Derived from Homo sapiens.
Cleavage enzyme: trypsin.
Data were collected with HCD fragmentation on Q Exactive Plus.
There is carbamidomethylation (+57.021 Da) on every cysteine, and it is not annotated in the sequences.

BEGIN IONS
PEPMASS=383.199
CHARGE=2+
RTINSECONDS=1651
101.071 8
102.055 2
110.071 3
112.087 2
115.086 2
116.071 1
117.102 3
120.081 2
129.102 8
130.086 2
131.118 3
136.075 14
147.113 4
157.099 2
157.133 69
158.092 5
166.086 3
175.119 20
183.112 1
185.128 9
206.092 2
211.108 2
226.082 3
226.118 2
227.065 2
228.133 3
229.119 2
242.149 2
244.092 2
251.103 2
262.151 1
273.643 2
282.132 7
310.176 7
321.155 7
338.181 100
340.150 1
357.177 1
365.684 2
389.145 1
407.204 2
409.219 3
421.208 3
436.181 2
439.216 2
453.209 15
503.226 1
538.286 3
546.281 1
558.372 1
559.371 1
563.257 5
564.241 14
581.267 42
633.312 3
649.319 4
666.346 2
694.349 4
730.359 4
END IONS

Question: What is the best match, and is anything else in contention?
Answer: ALGDYAR (90%); else ALGDAYR (5%)

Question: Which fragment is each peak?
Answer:
- 175.119: y1+
- 409.219: y3+
- 581.267: y5+
- 694.349: y6+
- 185.128: b2+
- 242.149: b3+
- 357.177: b4+
- 158.092: y1-NH3+
- 563.257: y5-H2O+
- 564.241: y5-NH3+
- 282.132: y5-H2O++
- 157.133: a2+
- 112.087: Imm-R-NH3
- 136.075: Imm-Y

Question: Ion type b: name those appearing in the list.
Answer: b2, b3 and b4.

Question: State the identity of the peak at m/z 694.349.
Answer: Peak at m/z 694.349, assigned y6+: the last 6 residues (LGDYAR), charge 1+.

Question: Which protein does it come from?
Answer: Proline-rich protein 35 (PRR35, P0CG20), residues 411 to 417.

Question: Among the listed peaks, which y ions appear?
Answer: y1, y3, y5 and y6.